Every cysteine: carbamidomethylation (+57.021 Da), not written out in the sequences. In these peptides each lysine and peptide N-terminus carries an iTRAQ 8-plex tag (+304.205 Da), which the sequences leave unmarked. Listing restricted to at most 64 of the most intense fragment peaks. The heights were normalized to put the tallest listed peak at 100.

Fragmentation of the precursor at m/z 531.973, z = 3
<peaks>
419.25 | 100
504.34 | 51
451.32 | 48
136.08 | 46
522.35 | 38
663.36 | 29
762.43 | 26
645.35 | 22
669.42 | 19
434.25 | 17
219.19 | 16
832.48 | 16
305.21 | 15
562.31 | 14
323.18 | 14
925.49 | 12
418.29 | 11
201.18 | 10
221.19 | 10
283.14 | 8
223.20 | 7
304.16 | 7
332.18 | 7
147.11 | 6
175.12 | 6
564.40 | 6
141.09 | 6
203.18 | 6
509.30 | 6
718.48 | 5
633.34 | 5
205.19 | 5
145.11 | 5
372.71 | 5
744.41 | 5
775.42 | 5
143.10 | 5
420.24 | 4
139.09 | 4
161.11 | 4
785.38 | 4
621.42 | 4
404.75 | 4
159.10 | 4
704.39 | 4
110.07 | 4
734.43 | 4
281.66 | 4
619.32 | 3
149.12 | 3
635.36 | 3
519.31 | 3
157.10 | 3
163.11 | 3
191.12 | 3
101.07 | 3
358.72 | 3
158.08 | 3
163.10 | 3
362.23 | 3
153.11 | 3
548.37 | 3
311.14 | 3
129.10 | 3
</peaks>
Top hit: EQTVYFAK
Estimated probability: 99%
Modifications: only the fixed ones | Calculated monoisotopic mass: 1592.9024 Da | Explained intensity: 53% | Bond coverage: 7 of 7 | Source protein: Mitochondrial processing peptidase (PTTT1_LOCUS9758, A0A8J9S0U3) | Location: 111-118 | Taxon: Phaeodactylum tricornutum | Observed mass: 1592.897 Da | Order taken from the database: none
Fragment matches: imm Q (101.07) | imm Y (136.08) | int YF-CO (283.14) | tag ion (305.21) | int YF (311.14) | b1 (434.25) | y1 (451.32) | y2-H2O (504.34) | y2 (522.35) | b2 (562.31) | a3 (635.36) | b3-H2O (645.35) | b3 (663.36) | y3 (669.42) | a4 (734.43) | b4-H2O (744.41) | b4 (762.43) | y4 (832.48) | b5 (925.49)

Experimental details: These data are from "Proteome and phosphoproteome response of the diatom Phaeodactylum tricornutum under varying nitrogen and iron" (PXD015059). The sample originates from Phaeodactylum tricornutum. Experimental condition: material: cells. Enzyme: trypsin. Mass spectrometer: LTQ Orbitrap Velos.